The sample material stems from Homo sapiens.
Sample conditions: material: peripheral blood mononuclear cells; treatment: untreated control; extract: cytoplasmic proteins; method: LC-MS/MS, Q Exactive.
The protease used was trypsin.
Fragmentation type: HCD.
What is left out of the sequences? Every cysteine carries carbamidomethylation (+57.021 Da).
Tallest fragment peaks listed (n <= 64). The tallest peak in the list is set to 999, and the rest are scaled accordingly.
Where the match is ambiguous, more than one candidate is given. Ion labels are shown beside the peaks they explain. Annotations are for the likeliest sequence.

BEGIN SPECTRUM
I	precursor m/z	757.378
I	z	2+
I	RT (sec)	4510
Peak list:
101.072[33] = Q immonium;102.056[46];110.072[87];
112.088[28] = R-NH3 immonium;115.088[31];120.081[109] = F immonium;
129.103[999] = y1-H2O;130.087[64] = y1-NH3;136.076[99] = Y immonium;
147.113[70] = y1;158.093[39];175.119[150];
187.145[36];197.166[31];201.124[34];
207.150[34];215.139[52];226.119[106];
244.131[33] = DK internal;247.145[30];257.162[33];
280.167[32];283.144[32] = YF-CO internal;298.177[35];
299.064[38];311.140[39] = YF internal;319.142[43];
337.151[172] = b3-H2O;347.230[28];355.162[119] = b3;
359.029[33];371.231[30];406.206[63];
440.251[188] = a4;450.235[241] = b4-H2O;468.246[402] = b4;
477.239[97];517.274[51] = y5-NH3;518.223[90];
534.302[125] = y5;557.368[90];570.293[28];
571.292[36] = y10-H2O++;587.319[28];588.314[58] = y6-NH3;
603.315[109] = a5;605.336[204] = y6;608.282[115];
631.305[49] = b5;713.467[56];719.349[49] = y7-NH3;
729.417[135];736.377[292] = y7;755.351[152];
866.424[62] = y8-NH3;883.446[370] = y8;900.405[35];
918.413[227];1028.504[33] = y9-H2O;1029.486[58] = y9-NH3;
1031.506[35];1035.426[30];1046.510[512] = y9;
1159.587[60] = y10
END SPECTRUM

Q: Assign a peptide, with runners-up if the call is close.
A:
1. (-17.03)-QDKIYFMAGSSRK (prob. 99%)